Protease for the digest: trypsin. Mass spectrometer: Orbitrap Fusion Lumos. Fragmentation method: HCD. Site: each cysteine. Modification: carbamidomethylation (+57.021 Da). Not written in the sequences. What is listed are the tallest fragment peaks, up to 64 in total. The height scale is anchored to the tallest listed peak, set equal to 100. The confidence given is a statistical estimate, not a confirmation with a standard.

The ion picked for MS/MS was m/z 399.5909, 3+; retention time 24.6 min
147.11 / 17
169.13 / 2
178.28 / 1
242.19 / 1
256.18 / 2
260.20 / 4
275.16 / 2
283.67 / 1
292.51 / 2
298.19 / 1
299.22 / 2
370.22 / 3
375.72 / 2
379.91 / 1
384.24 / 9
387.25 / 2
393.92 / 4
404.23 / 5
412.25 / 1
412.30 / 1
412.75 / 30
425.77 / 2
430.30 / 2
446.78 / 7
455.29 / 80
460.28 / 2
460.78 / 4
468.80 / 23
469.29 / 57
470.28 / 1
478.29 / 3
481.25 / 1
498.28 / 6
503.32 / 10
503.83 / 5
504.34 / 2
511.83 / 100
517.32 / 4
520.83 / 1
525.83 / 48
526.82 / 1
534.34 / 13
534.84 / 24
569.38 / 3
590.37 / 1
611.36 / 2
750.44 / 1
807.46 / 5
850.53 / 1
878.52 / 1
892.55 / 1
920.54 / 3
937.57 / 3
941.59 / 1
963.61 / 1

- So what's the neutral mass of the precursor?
  Evaluating 3 × (m/z − 1.00728) gives 1195.751 Da.

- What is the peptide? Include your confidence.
  RVNQLRGILK [99%]

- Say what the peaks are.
  y(1) (147.11) | y(2)-H2O (242.19) | b(2) (256.18) | y(2) (260.20) | b(3) (370.22) | b(6)-NH3 2+ (375.72) | b(6) 2+ (384.24) | parent-NH3 3+ (393.92) | b(7)-NH3 2+ (404.23) | b(7) 2+ (412.75) | y(4) (430.30) | b(8)-H2O 2+ (460.28) | b(8)-NH3 2+ (460.78) | b(8) 2+ (469.29) | a(4) (470.28) | b(4)-NH3 (481.25) | b(4) (498.28) | b(9)-NH3 2+ (517.32) | y(9) 2+ (520.83) | b(9) 2+ (525.83) | y(5)-NH3 (569.38) | b(5) (611.36) | b(6)-NH3 (750.44) | b(7)-NH3 (807.46) | b(8)-NH3 (920.54) | b(8) (937.57) | y(8) (941.59)

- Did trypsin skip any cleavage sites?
  Yes, 2: after R1 and R6.